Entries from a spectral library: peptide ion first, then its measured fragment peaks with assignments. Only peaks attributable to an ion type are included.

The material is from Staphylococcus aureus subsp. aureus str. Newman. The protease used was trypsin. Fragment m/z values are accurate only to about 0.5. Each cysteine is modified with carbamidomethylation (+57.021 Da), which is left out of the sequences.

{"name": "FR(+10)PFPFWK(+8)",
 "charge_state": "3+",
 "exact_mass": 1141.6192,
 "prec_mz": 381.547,
 "moz": [155.13, 279.72, 293.08, 314.14, 328.14, 341.16, 411.25, 415.26, 488.28, 489.32, 558.30, 559.23, 585.36, 586.35],
 "intensity": [179, 1409, 10000, 1870, 5655, 876, 641, 1881, 5891, 317, 7386, 658, 7082, 705],
 "annotation": ["y1", "b4++", "y4++", "b2", "b5++", "y2", "b3", "y6++", "y3", "y3 13C", "b4", "b4 13C", "y4", "y4 13C"]}
Estimated confidence: firm

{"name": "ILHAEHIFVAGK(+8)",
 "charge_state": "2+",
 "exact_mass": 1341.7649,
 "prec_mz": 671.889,
 "moz": [283.16, 346.17, 382.20, 435.32, 529.39, 530.87, 559.00, 564.36, 565.44, 615.58, 642.48, 663.13, 701.46, 702.49, 779.48, 780.46, 814.52, 815.50, 908.60, 909.63, 979.65, 980.63, 1060.65, 1061.68, 1116.68, 1117.63, 1131.76, 1132.75, 1188.70, 1189.64],
 "intensity": [387, 314, 294, 253, 514, 481, 10000, 393, 182, 1172, 385, 1351, 344, 134, 905, 277, 548, 189, 1282, 470, 2079, 828, 696, 361, 621, 190, 563, 374, 126, 117],
 "annotation": ["y3", "b3-H2O", "y4", "b4", "y5", "b9++", "y10++", "b5", "b5 13C", "y11++", "y6", "parent-H2O++", "b6", "b6 13C", "y7", "y7 13C", "b7", "b7 13C", "y8", "y8 13C", "y9", "y9 13C", "b9", "b9 13C", "y10", "y10 13C", "b10", "b10 13C", "b11", "b11 13C"]}
Estimated confidence: firm

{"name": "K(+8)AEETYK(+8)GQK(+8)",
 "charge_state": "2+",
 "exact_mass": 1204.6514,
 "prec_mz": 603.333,
 "moz": [208.32, 340.29, 459.54, 526.42, 535.50, 567.33, 594.38, 639.47, 712.44, 740.55, 866.49, 869.67, 980.60, 998.65, 999.81, 1069.70],
 "intensity": [185, 777, 1183, 1298, 2908, 1129, 10000, 595, 710, 500, 1500, 667, 1080, 1122, 344, 1833],
 "annotation": ["b2", "y3", "y4-NH3", "b9++ or y9-H2O++", "y9++", "b5", "parent-H2O++", "y5", "b6-H2O", "y6", "b7", "y7", "y8-H2O", "y8", "y8 13C", "y9"]}
Estimated confidence: firm